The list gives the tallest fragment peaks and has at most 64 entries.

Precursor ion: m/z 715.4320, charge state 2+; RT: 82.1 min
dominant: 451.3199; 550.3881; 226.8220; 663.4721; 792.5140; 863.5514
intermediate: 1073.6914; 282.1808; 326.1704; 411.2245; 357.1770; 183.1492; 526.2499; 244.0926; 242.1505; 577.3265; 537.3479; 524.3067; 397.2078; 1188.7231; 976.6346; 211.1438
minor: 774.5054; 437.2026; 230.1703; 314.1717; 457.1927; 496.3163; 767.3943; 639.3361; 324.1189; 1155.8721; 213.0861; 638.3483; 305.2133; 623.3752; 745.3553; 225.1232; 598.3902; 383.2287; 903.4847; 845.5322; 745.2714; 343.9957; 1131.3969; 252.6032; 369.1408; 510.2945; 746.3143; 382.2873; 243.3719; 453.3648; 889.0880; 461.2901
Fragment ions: 183.1492 int PL-CO | 211.1438 int PL | 213.0861 int DP | 225.1232 b2-NH3+ | 242.1505 b2+ | 244.0926 int QD | 282.1808 int PLA | 305.2133 intact tag | 314.1717 int LAE | 326.1704 int DPL | 357.1770 b3+ | 397.2078 int DPLA | 411.2245 int PLAE | 437.2026 b4-NH3+ | 451.3199 y1+ | 524.3067 int PLAEL | 537.3479 y7++ | 550.3881 y2+ | 623.3752 int PLAELV | 638.3483 b6+ | 663.4721 y3+ | 767.3943 b7+ | 774.5054 y4-H2O+ | 792.5140 y4+ | 863.5514 y5+ | 976.6346 y6+ | 1073.6914 y7+ | 1188.7231 y8+
Proposed peptides: {"LQDPLAELVK(tmtpro)": "99%"}
Modified residues: a TMTpro tag on K10; Elemental formula: C59[13C]7H113N13[15N]2O19; Precursor error: -1.3 ppm; Explained intensity: 73%; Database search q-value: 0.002; Protein match: S1 motif domain-containing protein (Bd0954, Q6MPA5); Protein positions: 450-459; Taxon: Bdellovibrio bacteriovorus

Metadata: Protease used: trypsin. The instrument was Orbitrap Fusion Lumos.